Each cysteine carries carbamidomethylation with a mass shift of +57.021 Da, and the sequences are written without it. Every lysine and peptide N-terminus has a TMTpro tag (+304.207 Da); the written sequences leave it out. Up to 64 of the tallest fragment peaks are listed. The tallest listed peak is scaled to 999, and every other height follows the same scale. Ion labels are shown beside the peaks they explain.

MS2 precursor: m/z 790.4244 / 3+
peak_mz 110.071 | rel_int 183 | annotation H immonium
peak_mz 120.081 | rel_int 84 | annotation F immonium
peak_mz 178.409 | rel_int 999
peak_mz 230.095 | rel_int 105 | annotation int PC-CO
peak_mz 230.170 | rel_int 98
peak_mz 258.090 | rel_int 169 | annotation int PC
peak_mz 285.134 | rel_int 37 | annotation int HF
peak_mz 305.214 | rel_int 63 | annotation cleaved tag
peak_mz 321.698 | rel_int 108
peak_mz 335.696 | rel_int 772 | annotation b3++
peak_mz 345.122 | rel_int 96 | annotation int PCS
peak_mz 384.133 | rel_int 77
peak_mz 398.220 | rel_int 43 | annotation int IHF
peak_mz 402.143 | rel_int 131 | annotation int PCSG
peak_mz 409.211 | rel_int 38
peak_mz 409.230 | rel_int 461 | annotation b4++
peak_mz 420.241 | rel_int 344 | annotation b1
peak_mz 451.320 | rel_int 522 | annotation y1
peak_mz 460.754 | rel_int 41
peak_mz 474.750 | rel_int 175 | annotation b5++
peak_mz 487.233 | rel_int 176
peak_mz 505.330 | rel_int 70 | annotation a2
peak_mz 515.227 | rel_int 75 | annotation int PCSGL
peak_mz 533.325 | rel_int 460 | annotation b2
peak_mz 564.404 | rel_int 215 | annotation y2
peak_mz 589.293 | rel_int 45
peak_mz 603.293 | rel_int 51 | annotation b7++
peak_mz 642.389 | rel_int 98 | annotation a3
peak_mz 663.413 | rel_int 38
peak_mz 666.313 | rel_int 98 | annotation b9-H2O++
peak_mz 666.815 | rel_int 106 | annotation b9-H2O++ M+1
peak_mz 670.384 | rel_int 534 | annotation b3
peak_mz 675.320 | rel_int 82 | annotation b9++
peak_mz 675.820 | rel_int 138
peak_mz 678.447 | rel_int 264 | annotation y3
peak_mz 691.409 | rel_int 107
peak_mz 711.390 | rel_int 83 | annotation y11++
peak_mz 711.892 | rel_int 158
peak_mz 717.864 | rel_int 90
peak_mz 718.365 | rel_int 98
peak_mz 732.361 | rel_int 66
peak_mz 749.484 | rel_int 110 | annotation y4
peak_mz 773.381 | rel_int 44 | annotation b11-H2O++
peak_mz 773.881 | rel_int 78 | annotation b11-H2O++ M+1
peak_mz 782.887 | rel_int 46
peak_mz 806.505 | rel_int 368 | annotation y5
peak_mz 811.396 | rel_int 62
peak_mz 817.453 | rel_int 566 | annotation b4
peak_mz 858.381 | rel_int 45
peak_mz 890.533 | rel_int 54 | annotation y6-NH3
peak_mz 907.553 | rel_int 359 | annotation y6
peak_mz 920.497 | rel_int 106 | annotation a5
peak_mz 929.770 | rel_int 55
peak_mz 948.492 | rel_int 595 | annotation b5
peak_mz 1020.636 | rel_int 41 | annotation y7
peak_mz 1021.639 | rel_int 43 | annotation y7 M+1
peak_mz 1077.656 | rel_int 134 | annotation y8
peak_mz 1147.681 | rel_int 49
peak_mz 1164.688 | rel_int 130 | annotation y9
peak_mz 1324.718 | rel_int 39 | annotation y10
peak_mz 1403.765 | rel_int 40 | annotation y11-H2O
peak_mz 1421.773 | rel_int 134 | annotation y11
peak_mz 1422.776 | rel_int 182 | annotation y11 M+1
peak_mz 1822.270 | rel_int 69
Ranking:
  DIHFMPCSGLTGANLK (confidence 60%)
  DIHFMPCSGLTGANIK (confidence 40%)
The sequence fits with Ile and with Leu.
Precursor neutral mass: 2368.251 Da

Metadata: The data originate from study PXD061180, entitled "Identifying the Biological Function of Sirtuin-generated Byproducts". Organism(s): Homo sapiens. Sample conditions: strain: HCT116; material: cell lysate; extract: soluble fraction after 48-58 °C heat gradient; multiplexed treatments: water control, O-acetyl-ADP-ribose, ADP-ribose, nicotinamide, NAD, AMP (1 mM each). Cleavage enzyme: trypsin. For these measurements the instrument was Orbitrap Fusion Lumos and fragmentation was done by HCD.